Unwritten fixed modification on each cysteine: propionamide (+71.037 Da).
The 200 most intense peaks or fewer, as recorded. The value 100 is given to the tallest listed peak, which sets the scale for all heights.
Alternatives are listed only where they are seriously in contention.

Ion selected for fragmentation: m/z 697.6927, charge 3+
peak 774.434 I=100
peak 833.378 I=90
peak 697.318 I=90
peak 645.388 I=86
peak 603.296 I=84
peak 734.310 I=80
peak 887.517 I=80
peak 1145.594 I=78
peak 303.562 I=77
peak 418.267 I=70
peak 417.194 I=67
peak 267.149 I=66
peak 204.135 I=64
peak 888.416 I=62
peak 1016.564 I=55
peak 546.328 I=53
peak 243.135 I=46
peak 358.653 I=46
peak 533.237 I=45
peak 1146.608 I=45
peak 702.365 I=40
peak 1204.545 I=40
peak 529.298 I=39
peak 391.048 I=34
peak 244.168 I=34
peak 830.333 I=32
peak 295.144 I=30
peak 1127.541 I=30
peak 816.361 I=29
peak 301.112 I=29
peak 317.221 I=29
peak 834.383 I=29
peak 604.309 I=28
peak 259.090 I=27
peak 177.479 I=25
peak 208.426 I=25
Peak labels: 204.135 y2 +GK | 317.221 y3 +L | 418.267 y4 +T | 546.328 y5 +Q | 645.388 y6 +V | 774.434 y7 +E | 887.517 y8 +I | 1016.564 y9 +E | 1145.594 y10 +E | 533.237 b5 | 734.310 b7 +SN | 833.378 b8 +V | 1204.545 b11 +LEE | 529.298 y5-17 | 816.361 b8-17 | 243.135 int(LE) | 259.090 int(EE) | 834.383 b8+i
Call: IM[Oxidation]GSQSNVLEEIEVQTLGK
Est. probability: 99%
Runners-up: none in contention
Chemical formula: C88H151N23O33S
Share of listed intensity explained: 55%
Cleavages seen: 12 of 18
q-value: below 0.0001
Protein: V-type proton ATPase subunit G (ATP6V1G3, E1BMV6)
Location: 62-80
Taxon: Bos taurus
Precursor neutral mass: 2090.056 Da
Order not fixed by the main ion series: I1-Q5, S6-N7, G18-K19

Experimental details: The biological material was derived from Bos taurus. Sample conditions: strain: German Holstein; material: kidney cortex and medulla; medium: total mixed ration, 15% crude protein. Digestion was done with trypsin. Instrument used: Q Exactive HF.